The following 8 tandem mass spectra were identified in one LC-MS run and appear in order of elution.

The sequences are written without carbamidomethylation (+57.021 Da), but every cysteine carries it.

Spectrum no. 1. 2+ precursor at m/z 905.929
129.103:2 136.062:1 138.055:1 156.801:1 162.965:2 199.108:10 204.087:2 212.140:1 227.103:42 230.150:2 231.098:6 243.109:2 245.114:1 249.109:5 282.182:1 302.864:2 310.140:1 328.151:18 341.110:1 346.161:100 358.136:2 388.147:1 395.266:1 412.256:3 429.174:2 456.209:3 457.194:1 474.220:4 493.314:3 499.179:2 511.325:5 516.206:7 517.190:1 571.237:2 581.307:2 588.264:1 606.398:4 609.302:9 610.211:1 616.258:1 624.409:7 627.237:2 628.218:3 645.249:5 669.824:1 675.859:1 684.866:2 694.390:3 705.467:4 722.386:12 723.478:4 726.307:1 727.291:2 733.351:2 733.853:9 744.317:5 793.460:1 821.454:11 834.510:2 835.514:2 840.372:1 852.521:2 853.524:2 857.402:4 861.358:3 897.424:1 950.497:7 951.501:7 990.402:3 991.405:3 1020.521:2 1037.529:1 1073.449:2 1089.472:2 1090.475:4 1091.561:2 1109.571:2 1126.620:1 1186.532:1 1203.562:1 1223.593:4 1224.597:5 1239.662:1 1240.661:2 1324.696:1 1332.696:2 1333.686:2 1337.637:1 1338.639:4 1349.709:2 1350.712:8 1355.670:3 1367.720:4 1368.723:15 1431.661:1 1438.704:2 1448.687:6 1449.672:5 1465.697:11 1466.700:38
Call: KTS[+79.9663]LVIVESADNQPET
How sure: good
Competing matches: KT[+79.9663]SLVIVESADNQPET (speculative)
Modified residues: phosphorylation on S3
Formula: C73H124N19O32P
Species: Homo sapiens
Specificity: one end was not made by the enzyme
Ion assignments (first sequence): 199.108 = int PE-CO, 212.140 = b2-H2O, 227.103 = int PE, 230.150 = b2, 231.098 = y2-H2O, 243.109 = int NQ, 249.109 = y2, 328.151 = y3-H2O, 346.161 = y3, 358.136 = int DNQ, 388.147 = int SADN, 412.256 = b4-H3PO4, 429.174 = int ADNQ, 456.209 = y4-H2O, 457.194 = y4-NH3, 474.220 = y4, 511.325 = b5-H3PO4, 571.237 = y5-NH3, 581.307 = a5, 588.264 = y5, 609.302 = b5, 624.409 = b6-H3PO4, 694.390 = a6, 722.386 = b6, 723.478 = b7-H3PO4, 733.351 = b13²⁺, 793.460 = a7, 821.454 = b7, 852.521 = b8-H3PO4, 861.358 = y8, 950.497 = b8, 951.501 = b8+i, 990.402 = y9, 991.405 = y9+i, 1037.529 = b9, 1089.472 = y10, 1223.593 = b11, 1224.597 = b11+i, 1239.662 = b12-H3PO4, 1240.661 = b12-H3PO4+i, 1337.637 = b12, 1367.720 = b13-H3PO4, 1465.697 = b13

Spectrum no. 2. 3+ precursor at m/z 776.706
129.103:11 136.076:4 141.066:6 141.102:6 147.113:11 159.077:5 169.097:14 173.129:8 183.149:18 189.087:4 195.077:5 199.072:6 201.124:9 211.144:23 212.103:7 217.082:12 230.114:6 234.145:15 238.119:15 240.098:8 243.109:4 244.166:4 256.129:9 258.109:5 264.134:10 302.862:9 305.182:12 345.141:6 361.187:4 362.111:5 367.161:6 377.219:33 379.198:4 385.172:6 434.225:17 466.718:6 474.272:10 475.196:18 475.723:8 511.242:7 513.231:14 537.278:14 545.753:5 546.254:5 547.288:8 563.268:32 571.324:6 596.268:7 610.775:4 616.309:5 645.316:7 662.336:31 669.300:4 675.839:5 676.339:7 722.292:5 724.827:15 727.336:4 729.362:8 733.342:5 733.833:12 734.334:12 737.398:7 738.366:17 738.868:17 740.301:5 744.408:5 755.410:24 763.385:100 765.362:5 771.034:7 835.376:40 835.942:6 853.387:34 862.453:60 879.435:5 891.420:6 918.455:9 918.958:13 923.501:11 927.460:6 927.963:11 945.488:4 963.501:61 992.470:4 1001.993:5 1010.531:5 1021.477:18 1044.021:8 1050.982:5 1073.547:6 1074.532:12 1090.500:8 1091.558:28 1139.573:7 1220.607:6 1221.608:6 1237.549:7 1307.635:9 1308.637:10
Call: LPPS[+79.9663]PPPSPASEQTVTVEEASK
How sure: good
Modified residues: phosphorylation on S4
Formula: C98H159N24O39P
Species: Homo sapiens
Specificity: one end was not made by the enzyme
Ion assignments: 129.103 = y1-H2O, 141.066 = int AS-H2O, 141.102 = int PA-CO, 147.113 = y1, 159.077 = int AS, 169.097 = int PA, 173.129 = int TV-CO, 183.149 = a2, 189.087 = int SE-CO, 199.072 = int SE-H2O, 201.124 = int TV, 211.144 = b2, 212.103 = int QT-H2O, 217.082 = int SE, 230.114 = int QT, 234.145 = y2, 238.119 = int SPA-H2O, 240.098 = int EQ-H2O, 256.129 = int SPA, 258.109 = int EQ, 305.182 = y3, 345.141 = int SEQ, 362.111 = int PPS[+79.9663], 377.219 = b4-H3PO4, 379.198 = int PPPS, 385.172 = int PASE, 434.225 = y4, 474.272 = b5-H3PO4, 475.196 = b4, 513.231 = int PASEQ, 537.278 = y10-H2O²⁺, 547.288 = int PPPSPA, 563.268 = y5, 571.324 = b6-H3PO4, 645.316 = y6-NH3, 662.336 = y6, 669.300 = b6, 729.362 = y14-H2O²⁺, 738.366 = y14²⁺, 738.868 = y14²⁺+i, 755.410 = b8-H3PO4, 763.385 = y7, 771.034 = p-NH3³⁺, 835.376 = b8-H2O, 853.387 = b8, 862.453 = y8, 918.455 = y18-H2O²⁺, 918.958 = y18-H2O²⁺+i, 923.501 = b10-H3PO4, 927.460 = y18²⁺, 927.963 = y18²⁺+i, 945.488 = y9-H2O, 963.501 = y9, 1010.531 = b11-H3PO4, 1021.477 = b10, 1050.982 = y20-NH3²⁺, 1073.547 = y10-H2O, 1074.532 = y10-NH3, 1090.500 = b11-H2O, 1091.558 = y10, 1139.573 = b12-H3PO4, 1220.607 = y11, 1221.608 = y11+i, 1237.549 = b12, 1307.635 = y12, 1308.637 = y12+i

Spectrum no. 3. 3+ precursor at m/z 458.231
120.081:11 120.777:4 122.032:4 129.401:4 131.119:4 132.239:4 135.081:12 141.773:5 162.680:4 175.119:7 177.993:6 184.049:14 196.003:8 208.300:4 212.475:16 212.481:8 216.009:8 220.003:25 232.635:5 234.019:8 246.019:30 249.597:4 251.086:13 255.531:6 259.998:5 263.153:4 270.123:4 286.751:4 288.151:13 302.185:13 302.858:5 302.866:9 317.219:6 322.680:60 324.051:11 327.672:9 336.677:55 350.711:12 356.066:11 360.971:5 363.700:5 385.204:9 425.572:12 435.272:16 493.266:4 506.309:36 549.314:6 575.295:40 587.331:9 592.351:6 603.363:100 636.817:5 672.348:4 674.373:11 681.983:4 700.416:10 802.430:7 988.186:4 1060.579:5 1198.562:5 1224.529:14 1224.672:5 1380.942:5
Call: TSRFT[+79.9663]PPAFIR
How sure: good
Competing matches: TS[+79.9663]RFTPPAFIR (speculative)
Modified residues: phosphorylation on T5
Formula: C60H94N17O18P
Species: Homo sapiens
Ion assignments (first sequence): 120.081 = F immonium, 175.119 = y1, 288.151 = b5-H3PO4²⁺, 302.185 = y5²⁺, 336.677 = b6-H3PO4²⁺, 350.711 = y6²⁺, 385.204 = b7-H3PO4²⁺, 425.572 = p-H3PO4³⁺, 435.272 = y3, 506.309 = y4, 575.295 = b5-H3PO4, 587.331 = y10-H3PO4²⁺, 603.363 = y5, 672.348 = b6-H3PO4, 700.416 = y6, 1198.562 = b10

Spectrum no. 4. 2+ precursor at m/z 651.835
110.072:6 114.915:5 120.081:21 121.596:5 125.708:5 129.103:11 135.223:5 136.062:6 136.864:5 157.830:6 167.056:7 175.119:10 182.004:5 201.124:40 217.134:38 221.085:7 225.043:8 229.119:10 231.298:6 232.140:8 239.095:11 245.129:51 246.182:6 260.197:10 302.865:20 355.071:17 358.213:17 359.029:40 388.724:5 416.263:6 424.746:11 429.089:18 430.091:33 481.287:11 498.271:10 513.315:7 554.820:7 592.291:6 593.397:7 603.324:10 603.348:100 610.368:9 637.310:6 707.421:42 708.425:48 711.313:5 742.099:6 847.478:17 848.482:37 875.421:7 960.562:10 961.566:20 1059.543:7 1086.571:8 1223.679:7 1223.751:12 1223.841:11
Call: PFLAS[+79.9663]PPPALGR
How sure: firm
Modified residues: phosphorylation on S5
Formula: C58H92N15O17P
Species: Homo sapiens
Ion assignments: 120.081 = F immonium, 175.119 = y1, 217.134 = a2, 232.140 = y2, 245.129 = b2, 358.213 = b3, 388.724 = y8-H3PO4²⁺, 416.263 = y4, 498.271 = b5-H3PO4, 513.315 = y5, 610.368 = y6, 707.421 = y7, 847.478 = y9-H3PO4, 960.562 = y10-H3PO4

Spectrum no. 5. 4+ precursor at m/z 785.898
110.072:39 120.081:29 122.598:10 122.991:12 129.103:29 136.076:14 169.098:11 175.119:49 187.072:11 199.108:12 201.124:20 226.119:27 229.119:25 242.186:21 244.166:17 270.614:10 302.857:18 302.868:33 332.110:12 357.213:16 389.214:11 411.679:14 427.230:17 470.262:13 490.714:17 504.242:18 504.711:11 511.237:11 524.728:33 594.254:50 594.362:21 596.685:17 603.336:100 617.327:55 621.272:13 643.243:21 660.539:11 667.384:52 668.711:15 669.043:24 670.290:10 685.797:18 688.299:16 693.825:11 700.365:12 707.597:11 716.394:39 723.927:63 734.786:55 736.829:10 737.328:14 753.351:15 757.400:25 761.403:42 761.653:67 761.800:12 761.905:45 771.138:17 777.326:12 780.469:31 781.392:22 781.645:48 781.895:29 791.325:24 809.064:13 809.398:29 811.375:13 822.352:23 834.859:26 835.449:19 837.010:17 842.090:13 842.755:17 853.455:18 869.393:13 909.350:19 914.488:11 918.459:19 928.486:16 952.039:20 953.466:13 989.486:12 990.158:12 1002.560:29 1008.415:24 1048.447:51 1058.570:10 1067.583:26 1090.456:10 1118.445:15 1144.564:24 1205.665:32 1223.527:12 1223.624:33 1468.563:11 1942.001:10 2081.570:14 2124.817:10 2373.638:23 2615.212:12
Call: VEDNRS[+79.9663]QVETDDLILKPGVVHVIDVDR
How sure: firm
Modified residues: phosphorylation on S6
Formula: C131H219N38O49P
Species: Homo sapiens
Specificity: one end was not made by the enzyme
Ion assignments: 110.072 = H immonium, 175.119 = y1, 201.124 = a2, 229.119 = b2, 242.186 = int LK, 332.110 = int TDD, 389.214 = y3, 427.230 = y7²⁺, 504.242 = y4, 504.711 = b8²⁺, 596.685 = y16³⁺, 603.336 = y11²⁺, 617.327 = y5, 667.384 = y12²⁺, 668.711 = y18³⁺, 669.043 = y18³⁺+i, 685.797 = b12-H3PO4²⁺, 716.394 = y6, 723.927 = y13²⁺, 734.786 = b12²⁺, 761.403 = p-H3PO4⁴⁺, 761.653 = p-H3PO4⁴⁺+i, 761.905 = p-H3PO4⁴⁺+2i, 780.469 = y14²⁺, 781.392 = p-H2O⁴⁺, 781.645 = p-NH3⁴⁺, 781.895 = p-NH3⁴⁺+i, 791.325 = b13²⁺, 809.064 = b21³⁺, 809.398 = b21³⁺+i, 811.375 = b7-H3PO4, 835.449 = y7-H2O, 837.010 = y15²⁺, 842.090 = b22³⁺, 853.455 = y7, 909.350 = b7, 952.039 = y17²⁺, 989.486 = b26³⁺, 1002.560 = y18²⁺, 1008.415 = b8, 1058.570 = y19-NH3²⁺, 1144.564 = b20²⁺, 1205.665 = y11, 1468.563 = b12

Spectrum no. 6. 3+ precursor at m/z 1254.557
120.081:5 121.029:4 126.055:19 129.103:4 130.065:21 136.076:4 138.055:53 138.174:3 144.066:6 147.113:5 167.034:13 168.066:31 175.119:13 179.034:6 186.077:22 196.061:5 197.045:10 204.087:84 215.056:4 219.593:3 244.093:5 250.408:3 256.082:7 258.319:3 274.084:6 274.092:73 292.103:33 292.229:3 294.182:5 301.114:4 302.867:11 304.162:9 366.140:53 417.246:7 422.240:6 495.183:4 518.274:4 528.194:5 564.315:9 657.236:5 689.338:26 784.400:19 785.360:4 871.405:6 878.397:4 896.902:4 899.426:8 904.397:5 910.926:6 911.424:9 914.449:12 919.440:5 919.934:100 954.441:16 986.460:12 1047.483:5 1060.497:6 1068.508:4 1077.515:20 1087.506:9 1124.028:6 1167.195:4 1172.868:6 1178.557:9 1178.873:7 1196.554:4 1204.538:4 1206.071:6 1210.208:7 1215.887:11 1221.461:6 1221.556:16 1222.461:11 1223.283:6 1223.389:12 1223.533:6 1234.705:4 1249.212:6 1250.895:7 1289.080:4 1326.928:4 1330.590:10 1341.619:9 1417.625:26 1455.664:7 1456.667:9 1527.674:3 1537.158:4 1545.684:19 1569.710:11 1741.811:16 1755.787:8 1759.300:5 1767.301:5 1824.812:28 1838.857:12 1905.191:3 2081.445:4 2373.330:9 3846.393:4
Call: RPYTGNPQYTYNNWSPPVQS[+79.9663]NETSN[+0.9840]GYFLER isolated at M+1
How sure: good
Modified residues: phosphorylation on S20 and deamidation on N25
Formula: C164H231N44O57P
Species: Homo sapiens
Ion assignments: 120.081 = F immonium, 136.076 = Y immonium, 175.119 = y1, 294.182 = int PPV, 304.162 = y2, 417.246 = y3, 422.240 = int PPVQ, 518.274 = b4, 564.315 = y4, 689.338 = b6, 784.400 = y6, 785.360 = b13²⁺, 878.397 = b14²⁺, 899.426 = y7, 910.926 = y16-H3PO4²⁺, 911.424 = y16-H3PO4²⁺+i, 914.449 = b8, 954.441 = y17-H3PO4²⁺, 986.460 = y8, 1047.483 = y18-H3PO4²⁺, 1068.508 = b18²⁺, 1077.515 = b9, 1087.506 = y9, 1178.557 = b10, 1221.556 = p-H3PO4³⁺, 1330.590 = y11, 1341.619 = b11, 1455.664 = b12, 1456.667 = b12+i, 1527.674 = y13-H3PO4, 1569.710 = b13, 1755.787 = b14, 1824.812 = b15-H2O

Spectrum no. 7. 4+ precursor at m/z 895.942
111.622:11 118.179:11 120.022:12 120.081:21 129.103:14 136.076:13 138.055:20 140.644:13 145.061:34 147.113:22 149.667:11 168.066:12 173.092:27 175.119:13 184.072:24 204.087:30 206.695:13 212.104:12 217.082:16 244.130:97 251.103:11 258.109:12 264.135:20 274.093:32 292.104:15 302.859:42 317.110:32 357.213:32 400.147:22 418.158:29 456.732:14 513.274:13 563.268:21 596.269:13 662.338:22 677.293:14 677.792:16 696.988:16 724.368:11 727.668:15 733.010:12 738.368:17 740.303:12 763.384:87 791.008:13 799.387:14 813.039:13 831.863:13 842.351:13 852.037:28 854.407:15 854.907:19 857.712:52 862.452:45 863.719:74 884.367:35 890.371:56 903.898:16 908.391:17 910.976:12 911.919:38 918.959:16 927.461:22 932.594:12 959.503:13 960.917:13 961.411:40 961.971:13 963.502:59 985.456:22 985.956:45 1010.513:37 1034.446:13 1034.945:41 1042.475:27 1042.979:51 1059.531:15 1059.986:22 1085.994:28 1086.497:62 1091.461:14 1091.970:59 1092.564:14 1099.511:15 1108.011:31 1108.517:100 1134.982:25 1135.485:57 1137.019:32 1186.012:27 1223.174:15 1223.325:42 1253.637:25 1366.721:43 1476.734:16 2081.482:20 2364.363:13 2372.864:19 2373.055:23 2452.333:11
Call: TAALPLAAEETANLPPS[+79.9663]PPPSPASEQTVTVEEASK
How sure: good
Modified residues: phosphorylation on S17
Formula: C152H247N38O59P
Species: Homo sapiens
Specificity: one end was not made by the enzyme
Ion assignments: 129.103 = y1-H2O, 147.113 = y1, 173.092 = b2, 244.130 = b3, 357.213 = b4, 563.268 = y5, 662.338 = y6, 738.368 = y14²⁺, 763.384 = y7, 862.452 = y8, 927.461 = y18²⁺, 961.971 = y19-H3PO4²⁺, 963.502 = y9, 1108.011 = y21²⁺, 1253.637 = b13, 1366.721 = b14

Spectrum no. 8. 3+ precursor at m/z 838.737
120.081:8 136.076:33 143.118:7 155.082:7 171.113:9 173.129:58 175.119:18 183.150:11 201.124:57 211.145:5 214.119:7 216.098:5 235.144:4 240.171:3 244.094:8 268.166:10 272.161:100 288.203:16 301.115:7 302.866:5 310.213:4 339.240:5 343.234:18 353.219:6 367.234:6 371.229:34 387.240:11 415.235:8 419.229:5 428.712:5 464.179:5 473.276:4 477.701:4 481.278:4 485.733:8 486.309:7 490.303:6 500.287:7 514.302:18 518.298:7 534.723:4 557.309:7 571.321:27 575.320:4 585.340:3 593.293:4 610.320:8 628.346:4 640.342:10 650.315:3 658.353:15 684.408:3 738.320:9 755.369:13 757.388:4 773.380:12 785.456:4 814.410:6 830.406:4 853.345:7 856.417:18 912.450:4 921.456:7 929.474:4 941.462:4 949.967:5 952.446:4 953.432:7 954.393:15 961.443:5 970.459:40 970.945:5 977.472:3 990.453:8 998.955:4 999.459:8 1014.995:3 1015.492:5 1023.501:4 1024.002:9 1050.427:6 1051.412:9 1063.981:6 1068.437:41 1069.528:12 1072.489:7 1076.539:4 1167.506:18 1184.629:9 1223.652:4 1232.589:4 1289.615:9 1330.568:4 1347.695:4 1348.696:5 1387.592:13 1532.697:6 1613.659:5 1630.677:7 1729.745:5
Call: SIAVFGPIVNEGYVNTDS[+79.9663]GPELR
How sure: good
Competing matches: SIAVFGPIVNEGYVNT[+79.9663]DSGPELR (speculative)
Modified residues: phosphorylation on S18
Formula: C108H169N28O39P
Species: Homo sapiens
Specificity: one end was not made by the enzyme
Ion assignments (first sequence): 120.081 = F immonium, 136.076 = Y immonium, 143.118 = int AV-CO, 155.082 = int GP, 171.113 = int AV, 173.129 = a2, 175.119 = y1, 183.150 = int PI-CO, 201.124 = b2, 211.145 = int PI, 214.119 = int VN, 216.098 = int NT, 244.094 = int NE, 268.166 = int GPI, 272.161 = b3, 288.203 = y2, 301.115 = int NEG, 310.213 = int PIV, 343.234 = a4, 353.219 = b4-H2O, 367.234 = int GPIV, 371.229 = b4, 415.235 = int FGPI, 428.712 = y8-H3PO4²⁺, 464.179 = int NEGY, 477.701 = y8²⁺, 485.733 = y9-H3PO4²⁺, 490.303 = a5, 500.287 = b5-H2O, 514.302 = y4, 518.298 = b5, 534.723 = y9²⁺, 557.309 = b6-H2O, 571.321 = y5, 575.320 = b6, 610.320 = int PIVNEG, 640.342 = y6-H3PO4, 738.320 = y6, 755.369 = y7-H3PO4, 785.456 = b8, 853.345 = y7, 856.417 = y8-H3PO4, 921.456 = y17-H3PO4²⁺, 949.967 = y18-H3PO4²⁺, 954.393 = y8, 961.443 = y17-H2O²⁺, 998.955 = y18²⁺, 999.459 = y18²⁺+i, 1023.501 = y19-H3PO4²⁺, 1024.002 = y19-H3PO4²⁺+i, 1050.427 = y9-H2O, 1051.412 = y9-NH3, 1063.981 = y19-NH3²⁺, 1068.437 = y9, 1069.528 = y10-H3PO4, 1072.489 = y19²⁺, 1167.506 = y10, 1184.629 = b12, 1232.589 = y11-H3PO4, 1289.615 = y12-H3PO4, 1330.568 = y11, 1347.695 = b13, 1348.696 = b13+i, 1387.592 = y12, 1532.697 = y14-H3PO4, 1613.659 = y14-NH3, 1630.677 = y14, 1729.745 = y15

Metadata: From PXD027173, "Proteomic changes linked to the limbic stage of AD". The sample under study is from Homo sapiens. Experimental condition: material: brain tissue, entorhinal cortex; clinical group: Alzheimer's disease (Braak stage III-IV); extract: Fe(III)-IMAC phosphopeptide enrichment. Proteolysis: trypsin. Instrument = Q Exactive HF; fragmentation = HCD.